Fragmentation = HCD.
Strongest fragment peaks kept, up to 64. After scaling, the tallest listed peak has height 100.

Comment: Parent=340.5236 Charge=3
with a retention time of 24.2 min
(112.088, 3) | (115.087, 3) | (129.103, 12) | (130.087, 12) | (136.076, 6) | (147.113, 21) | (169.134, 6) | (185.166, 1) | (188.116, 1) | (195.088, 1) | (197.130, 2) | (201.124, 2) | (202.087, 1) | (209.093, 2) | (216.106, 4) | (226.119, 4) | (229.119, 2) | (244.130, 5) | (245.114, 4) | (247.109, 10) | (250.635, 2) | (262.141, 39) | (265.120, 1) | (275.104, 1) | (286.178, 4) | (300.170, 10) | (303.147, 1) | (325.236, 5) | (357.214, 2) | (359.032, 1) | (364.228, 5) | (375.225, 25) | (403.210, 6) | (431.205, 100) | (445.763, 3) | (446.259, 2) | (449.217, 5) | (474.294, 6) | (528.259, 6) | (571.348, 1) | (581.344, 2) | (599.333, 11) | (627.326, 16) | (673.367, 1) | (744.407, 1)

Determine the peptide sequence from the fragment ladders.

Charge 3+ and m/z 340.5236 put the neutral mass of the precursor at 1018.549 Da.

y series from the C-terminal end, starting value H2O + H+ (19.018):
y1 147.113: +128.095 = K
y2 262.141: +115.028 = D
y3 375.225: +113.084 = L/I
y4 474.294: +99.069 = V
y5 571.348: +97.054 = P
Whole peptide (MH+) minus the last y ion: 448.21 = a stretch of undetermined residues

Putting the steps together: <gap 448.21>PVLDK. This is not a full sequence. Each L may be isoleucine.

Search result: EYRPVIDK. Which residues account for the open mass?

EYR accounts for the 448.21 gap (calc. 448.207).
Calculated mass 1018.545 Da; observed 1018.549 Da.

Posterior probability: 99%
What each peak is: imm R-17 (112.088); y1-18 (129.103); y1-17 (130.087); imm Y (136.076); y1 (147.113); int(PV-28) (169.134); y3^2+ (188.116); int(PV) (197.130); int(ID-28) (201.124); b3-18^2+ (216.106); int(ID) (229.119); y2-18 (244.130); y2-17 (245.114); y2 (262.141); a2 (265.120); b2-18 (275.104); y5^2+ (286.178); y3-18 (357.214); y6^2+ (364.228); y3 (375.225); b3-18 (431.205); y7^2+ (445.763); b3 (449.217); y4 (474.294); b4-18 (528.259); y5 (571.348); b5-18 (627.326)